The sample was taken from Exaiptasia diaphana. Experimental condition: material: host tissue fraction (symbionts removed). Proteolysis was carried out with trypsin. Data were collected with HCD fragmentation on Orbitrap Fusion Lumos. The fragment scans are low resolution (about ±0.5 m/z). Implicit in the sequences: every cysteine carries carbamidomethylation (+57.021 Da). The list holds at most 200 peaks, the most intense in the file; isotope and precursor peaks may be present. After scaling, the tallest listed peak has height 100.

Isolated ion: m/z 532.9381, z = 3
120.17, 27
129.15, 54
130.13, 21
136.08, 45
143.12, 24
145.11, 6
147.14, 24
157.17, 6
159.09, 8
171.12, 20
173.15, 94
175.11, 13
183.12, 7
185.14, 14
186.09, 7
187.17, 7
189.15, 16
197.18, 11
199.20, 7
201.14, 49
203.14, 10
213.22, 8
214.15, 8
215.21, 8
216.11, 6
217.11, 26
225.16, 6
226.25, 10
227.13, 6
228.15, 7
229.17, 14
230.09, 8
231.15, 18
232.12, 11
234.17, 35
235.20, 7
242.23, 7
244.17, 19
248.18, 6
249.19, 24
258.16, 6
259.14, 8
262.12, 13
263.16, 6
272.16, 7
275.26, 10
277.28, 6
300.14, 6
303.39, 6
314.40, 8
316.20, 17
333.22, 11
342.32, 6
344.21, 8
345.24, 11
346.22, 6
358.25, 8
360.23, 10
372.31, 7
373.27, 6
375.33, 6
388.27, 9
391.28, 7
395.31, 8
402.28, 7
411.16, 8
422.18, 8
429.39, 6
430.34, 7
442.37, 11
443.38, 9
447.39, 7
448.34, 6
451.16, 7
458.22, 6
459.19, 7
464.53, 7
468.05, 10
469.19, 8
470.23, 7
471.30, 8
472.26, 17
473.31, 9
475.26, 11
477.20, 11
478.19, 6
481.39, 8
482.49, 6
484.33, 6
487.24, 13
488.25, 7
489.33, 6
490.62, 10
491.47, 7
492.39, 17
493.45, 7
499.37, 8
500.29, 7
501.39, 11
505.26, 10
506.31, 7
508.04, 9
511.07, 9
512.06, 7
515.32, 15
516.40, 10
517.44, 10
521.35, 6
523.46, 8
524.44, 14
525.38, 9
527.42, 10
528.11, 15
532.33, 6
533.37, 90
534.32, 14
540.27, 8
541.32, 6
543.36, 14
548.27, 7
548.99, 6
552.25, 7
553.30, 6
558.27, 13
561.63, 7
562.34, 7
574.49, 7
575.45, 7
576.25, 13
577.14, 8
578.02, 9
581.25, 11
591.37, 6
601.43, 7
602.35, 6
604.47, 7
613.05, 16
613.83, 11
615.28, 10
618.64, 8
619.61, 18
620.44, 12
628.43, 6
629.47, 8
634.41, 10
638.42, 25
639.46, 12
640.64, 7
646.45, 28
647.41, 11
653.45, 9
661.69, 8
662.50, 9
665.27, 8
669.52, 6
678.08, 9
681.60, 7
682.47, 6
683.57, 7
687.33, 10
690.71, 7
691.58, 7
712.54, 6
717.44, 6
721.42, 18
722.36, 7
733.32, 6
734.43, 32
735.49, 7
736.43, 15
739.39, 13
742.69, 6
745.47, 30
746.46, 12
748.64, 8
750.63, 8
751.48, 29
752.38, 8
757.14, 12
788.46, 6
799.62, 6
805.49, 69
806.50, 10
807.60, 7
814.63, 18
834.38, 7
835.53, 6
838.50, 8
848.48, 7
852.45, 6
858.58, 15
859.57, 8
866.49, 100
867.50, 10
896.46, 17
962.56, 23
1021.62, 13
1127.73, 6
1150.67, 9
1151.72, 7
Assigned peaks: 129.15 y1-H2O, 136.08 imm Y, 745.47 y6, 646.45 y5, 217.11 b2, 147.14 y1, 189.15 a2, 858.58 y7, 558.27 b5-H2O, 1021.62 y8, 739.39 b6, 576.25 b5, 746.46 y6 M+1, 647.41 y5 M+1, 275.26 y2, 388.27 y3, 1150.67 y9, 748.64 y12++, 859.57 y7 M+1, 1151.72 y9 M+1, 852.45 b7
Shortlist: {"TDTEEYLVEEIKK": "99%"}
Molecular formula: C70H113N15O27; Calculated monoisotopic mass: 1595.7930 Da; Intensity explained: 15%; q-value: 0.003; From protein: Apoptosis inhibitor 5 (A0A913XP75); Position in protein: 173-185; Species: Exaiptasia diaphana; Order taken from the database: T3-E4